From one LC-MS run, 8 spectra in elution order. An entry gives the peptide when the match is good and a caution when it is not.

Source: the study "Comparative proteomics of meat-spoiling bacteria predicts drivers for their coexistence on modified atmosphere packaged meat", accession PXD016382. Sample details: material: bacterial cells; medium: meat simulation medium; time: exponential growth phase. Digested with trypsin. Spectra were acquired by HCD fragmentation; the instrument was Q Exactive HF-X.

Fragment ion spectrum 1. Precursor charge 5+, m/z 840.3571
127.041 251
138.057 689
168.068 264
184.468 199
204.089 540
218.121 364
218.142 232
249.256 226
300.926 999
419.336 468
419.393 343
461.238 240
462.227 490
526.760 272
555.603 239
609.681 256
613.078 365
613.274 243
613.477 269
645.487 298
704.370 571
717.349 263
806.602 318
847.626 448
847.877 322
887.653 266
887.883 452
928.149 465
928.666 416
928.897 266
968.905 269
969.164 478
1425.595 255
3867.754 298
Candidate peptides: no confident match

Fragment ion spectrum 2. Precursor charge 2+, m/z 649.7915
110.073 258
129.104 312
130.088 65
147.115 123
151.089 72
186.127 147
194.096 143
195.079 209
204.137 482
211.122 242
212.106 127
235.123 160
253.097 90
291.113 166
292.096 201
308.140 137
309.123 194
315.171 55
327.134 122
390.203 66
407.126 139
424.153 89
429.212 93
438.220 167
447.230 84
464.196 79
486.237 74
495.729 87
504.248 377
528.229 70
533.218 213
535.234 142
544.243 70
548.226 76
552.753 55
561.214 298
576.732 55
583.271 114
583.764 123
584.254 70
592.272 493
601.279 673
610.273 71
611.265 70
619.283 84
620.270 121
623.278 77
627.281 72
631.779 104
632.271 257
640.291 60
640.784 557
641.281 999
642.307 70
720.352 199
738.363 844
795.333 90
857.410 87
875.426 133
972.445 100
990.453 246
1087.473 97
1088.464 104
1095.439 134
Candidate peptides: no peptide assigned

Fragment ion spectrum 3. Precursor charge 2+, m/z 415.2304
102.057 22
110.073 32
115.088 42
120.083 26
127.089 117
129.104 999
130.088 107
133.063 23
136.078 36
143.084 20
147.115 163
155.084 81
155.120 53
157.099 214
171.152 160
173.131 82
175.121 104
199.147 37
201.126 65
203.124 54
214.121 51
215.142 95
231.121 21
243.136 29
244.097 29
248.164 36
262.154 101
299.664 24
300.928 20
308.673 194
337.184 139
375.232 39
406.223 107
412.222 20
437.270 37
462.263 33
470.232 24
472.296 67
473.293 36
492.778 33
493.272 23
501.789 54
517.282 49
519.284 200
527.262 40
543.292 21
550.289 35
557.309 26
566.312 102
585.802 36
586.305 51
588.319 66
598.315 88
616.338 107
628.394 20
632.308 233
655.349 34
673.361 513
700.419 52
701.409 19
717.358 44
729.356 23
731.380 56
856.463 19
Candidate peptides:
- GVGPGSLDK (prob. 85%)
Ions assigned: 127.089 = internal GP-CO, 129.104 = a2, 130.088 = y1-NH3, 147.115 = y1, 155.084 = internal GP, 157.099 = b2, 173.131 = internal SL-CO, 201.126 = internal SL, 214.121 = b3, 299.664 = y6-H2O(2+), 308.673 = y6(2+), 337.184 = y7(2+), 375.232 = y3, 406.223 = parent-H2O(2+), 462.263 = y4, 470.232 = internal PGSLD, 519.284 = y5, 616.338 = y6, 655.349 = y7-H2O, 673.361 = y7

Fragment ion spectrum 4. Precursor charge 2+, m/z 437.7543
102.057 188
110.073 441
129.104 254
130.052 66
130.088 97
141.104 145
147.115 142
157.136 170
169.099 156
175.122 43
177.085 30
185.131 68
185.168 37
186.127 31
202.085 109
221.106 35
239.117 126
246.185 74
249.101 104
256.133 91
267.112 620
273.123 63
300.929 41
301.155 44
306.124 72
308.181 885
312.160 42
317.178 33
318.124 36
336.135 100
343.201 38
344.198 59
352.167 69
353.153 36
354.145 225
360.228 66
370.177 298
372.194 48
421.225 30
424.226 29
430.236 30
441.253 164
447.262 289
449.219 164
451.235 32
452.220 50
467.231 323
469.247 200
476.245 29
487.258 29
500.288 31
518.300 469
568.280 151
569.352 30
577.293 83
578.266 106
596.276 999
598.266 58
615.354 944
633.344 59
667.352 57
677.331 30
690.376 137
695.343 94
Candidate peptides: unassigned

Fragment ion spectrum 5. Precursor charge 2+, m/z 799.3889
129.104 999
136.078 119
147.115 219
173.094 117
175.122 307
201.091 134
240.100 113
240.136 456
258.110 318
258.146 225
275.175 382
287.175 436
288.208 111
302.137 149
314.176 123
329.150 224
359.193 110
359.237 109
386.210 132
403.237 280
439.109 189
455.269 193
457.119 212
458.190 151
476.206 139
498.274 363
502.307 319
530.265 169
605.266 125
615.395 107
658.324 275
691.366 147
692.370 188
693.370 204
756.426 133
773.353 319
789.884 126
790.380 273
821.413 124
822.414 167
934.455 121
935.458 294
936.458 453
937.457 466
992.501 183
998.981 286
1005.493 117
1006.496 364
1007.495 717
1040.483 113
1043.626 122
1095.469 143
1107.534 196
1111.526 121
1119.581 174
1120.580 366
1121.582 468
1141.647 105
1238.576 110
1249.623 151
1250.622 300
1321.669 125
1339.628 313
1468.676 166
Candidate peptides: unidentified

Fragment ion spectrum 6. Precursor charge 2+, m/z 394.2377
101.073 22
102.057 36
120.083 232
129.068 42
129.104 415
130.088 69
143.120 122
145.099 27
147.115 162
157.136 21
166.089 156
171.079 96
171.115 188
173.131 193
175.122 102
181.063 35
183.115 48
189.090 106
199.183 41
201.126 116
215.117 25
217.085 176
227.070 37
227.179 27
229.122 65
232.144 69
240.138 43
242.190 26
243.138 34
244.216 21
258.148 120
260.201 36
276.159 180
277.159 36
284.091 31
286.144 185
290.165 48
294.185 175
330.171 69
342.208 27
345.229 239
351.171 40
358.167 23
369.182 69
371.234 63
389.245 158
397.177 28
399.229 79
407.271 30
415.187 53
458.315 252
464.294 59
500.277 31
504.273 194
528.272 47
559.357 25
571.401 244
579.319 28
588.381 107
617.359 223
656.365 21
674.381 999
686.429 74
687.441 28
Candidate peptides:
- LGLDIEK (prob. 95%)
Ions assigned: 102.057 = imm. E, 129.104 = y1-H2O, 130.088 = y1-NH3, 143.120 = a2, 147.115 = y1, 171.115 = b2, 258.148 = y2-H2O, 276.159 = y2, 286.144 = internal GLD, 342.208 = internal LDI, 358.167 = internal DIE, 371.234 = y3-H2O, 389.245 = y3, 399.229 = b4, 504.273 = y4, 617.359 = y5, 656.365 = y6-H2O, 674.381 = y6
Probably mixed in: TDLLIGR, 2+, precursor 394.24. Ions: 175.122 = y1, 217.085 = b2, 232.144 = y2, 330.171 = b3, 345.229 = y3, 458.315 = y4, 571.401 = y5, 686.429 = y6

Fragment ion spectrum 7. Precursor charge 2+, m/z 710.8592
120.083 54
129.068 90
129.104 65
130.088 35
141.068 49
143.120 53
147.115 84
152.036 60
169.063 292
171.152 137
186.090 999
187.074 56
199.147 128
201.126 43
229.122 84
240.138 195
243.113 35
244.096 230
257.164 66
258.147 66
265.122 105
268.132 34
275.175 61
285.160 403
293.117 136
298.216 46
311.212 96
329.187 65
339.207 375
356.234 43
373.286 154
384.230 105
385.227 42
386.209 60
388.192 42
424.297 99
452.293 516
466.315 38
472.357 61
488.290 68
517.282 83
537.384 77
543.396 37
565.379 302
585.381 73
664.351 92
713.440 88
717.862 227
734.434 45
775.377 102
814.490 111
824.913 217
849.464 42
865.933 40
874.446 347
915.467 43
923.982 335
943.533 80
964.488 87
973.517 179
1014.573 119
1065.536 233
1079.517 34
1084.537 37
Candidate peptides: not identified

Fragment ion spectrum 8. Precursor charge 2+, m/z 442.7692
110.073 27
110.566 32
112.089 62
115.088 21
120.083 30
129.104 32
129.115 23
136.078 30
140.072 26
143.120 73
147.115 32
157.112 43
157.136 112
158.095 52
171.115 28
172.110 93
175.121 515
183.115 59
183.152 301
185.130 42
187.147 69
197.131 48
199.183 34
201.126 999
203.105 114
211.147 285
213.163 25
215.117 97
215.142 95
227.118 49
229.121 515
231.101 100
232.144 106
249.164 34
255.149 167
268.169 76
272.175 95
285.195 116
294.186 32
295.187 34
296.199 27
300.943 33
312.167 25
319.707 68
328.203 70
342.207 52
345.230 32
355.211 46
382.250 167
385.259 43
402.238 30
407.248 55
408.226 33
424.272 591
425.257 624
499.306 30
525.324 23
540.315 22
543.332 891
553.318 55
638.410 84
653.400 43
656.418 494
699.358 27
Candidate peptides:
- DLLTGLPR (prob. 70%)
Ions assigned: 112.089 = imm. R-NH3, 129.115 = imm. R, 143.120 = internal GL-CO, 157.112 = y1-H2O, 158.095 = y1-NH3, 171.115 = internal GL, 175.121 = y1, 183.152 = internal LP-CO, 187.147 = internal LT-CO, 197.131 = internal LT-H2O, 201.126 = a2, 211.147 = internal LP, 215.142 = internal LT, 229.121 = b2, 255.149 = y2-NH3, 268.169 = internal GLP, 272.175 = y2, 319.707 = y6-H2O(2+), 342.207 = b3, 385.259 = y3, 424.272 = y4-H2O, 425.257 = y4-NH3, 525.324 = y5-H2O, 543.332 = y5, 638.410 = y6-H2O, 656.418 = y6